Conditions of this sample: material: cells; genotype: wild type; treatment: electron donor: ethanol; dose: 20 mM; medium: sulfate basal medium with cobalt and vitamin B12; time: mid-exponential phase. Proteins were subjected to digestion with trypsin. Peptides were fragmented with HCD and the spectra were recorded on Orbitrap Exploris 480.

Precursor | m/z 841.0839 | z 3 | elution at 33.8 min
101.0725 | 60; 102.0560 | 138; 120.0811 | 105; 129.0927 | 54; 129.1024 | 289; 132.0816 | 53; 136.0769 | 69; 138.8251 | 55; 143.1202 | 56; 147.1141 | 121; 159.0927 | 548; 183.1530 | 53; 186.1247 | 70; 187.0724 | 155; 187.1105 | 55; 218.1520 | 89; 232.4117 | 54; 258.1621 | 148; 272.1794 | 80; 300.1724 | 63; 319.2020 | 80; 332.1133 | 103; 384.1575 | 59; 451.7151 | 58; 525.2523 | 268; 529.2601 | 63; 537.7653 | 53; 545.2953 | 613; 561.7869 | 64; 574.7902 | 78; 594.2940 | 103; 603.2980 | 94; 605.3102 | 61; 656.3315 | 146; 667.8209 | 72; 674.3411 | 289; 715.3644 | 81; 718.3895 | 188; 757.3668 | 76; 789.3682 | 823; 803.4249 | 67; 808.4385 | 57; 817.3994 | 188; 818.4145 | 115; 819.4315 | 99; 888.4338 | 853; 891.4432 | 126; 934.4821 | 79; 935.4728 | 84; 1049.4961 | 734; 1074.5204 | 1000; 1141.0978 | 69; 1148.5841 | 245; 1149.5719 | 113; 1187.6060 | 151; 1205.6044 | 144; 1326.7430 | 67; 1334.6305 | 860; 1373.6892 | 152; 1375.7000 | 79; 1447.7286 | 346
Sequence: AVRDYLTDDVGEIWVDEPETAK
Estimated probability: 99%
Other candidates: none in contention
Modifications: none
Formula: C111H169N27O40
Mass error: +11.0 ppm
Matched intensity: 80%
Backbone bonds with an ion: 16 of 21
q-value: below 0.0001
Explained peaks: 102.0560 [immonium E]; 129.1024 [y1-H2O]; 136.0769 [immonium Y]; 143.1202 [a2]; 147.1141 [y1]; 159.0927 [immonium W]; 187.0724 [int(GE)]; 218.1520 [y2]; 272.1794 [int(IW-CO)]; 300.1724 [int(IW)]; 319.2020 [y3]; 332.1133 [int(TDD)]; 525.2523 [b9²⁺]; 537.7653 [y9²⁺]; 545.2953 [y5]; 574.7902 [b10²⁺]; 603.2980 [b11²⁺]; 605.3102 [b5]; 656.3315 [y6-H2O]; 667.8209 [b12²⁺]; 674.3411 [y6]; 715.3644 [b13-H2O²⁺]; 718.3895 [b6]; 789.3682 [y7]; 817.3994 [b14²⁺]; 819.4315 [b7]; 888.4338 [y8]; 934.4821 [b8]; 1049.4961 [b9]; 1074.5204 [y9]; 1187.6060 [y10]; 1205.6044 [b11]; 1334.6305 [b12]; 1447.7286 [b13]